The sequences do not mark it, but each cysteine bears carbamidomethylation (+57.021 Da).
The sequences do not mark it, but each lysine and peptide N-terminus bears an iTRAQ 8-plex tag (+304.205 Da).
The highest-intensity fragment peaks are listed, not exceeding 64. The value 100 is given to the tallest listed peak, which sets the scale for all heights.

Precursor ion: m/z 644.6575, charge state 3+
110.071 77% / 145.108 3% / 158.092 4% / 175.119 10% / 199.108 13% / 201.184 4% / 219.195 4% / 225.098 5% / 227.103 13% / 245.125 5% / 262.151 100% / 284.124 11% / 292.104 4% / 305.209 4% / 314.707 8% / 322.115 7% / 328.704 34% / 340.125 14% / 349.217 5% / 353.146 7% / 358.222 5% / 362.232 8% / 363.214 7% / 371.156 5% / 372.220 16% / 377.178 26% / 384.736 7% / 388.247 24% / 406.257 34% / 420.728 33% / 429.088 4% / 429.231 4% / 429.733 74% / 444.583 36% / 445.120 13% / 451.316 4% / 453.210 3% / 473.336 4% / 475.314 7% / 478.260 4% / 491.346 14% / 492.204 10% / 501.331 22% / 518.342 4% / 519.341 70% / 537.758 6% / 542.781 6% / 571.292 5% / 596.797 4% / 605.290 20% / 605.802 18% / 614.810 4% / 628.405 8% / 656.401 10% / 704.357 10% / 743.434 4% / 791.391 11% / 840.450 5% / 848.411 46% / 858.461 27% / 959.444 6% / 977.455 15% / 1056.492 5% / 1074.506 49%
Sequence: TLHSDPEGSVIDDSR (prob. 99%)
Modified residues: only the fixed ones
Formula: C73[13C]7H130N23[15N]O31
Monoisotopic mass: 1930.9539 Da
Precursor mass error: -1.7 ppm
Explained intensity: 85%
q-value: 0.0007
Ions assigned: 175.12 y1 +R, 262.15 y2 +S, 377.18 y3 +D, 492.20 y4 +D, 605.29 y5 +I, 704.36 y6 +V, 791.39 y7 +S, 848.41 y8 +G, 977.46 y9 +E, 1074.51 y10 +P, 537.76 y10(2+), 406.26 b1 +T, 519.34 b2 +L, 656.40 b3 +H, 328.70 b3(2+), 743.43 b4 +S, 372.22 b4(2+), 858.46 b5 +D, 429.73 b5(2+), 478.26 b6(2+) +P, 542.78 b7(2+) +E, 571.29 b8(2+) +G, 614.81 b9(2+) +S, 158.09 y1-17, 245.13 y2-17, 959.44 y9-18, 1056.49 y10-18, 501.33 b2-18, 363.21 b4-18(2+), 840.45 b5-18, 420.73 b5-18(2+), 605.80 b9-18(2+), 491.35 a2, 628.41 a3, 199.11 int. PE-28, 225.10 int. HS, 227.10 int. PE, 284.12 int. PEG, 322.12 int. HSD-18, 340.13 int. HSD, 371.16 int. PEGS, 453.21 int. LHSD, 110.07 Imm-H, 305.21 whole tag

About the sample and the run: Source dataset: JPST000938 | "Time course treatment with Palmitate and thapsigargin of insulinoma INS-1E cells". Organism: Rattus rattus. Sample details: material: INS-1E insulinoma cells; strain: INS-1E. The proteins had been digested by trypsin. MS instrument: LTQ Orbitrap Velos | fragmentation: HCD.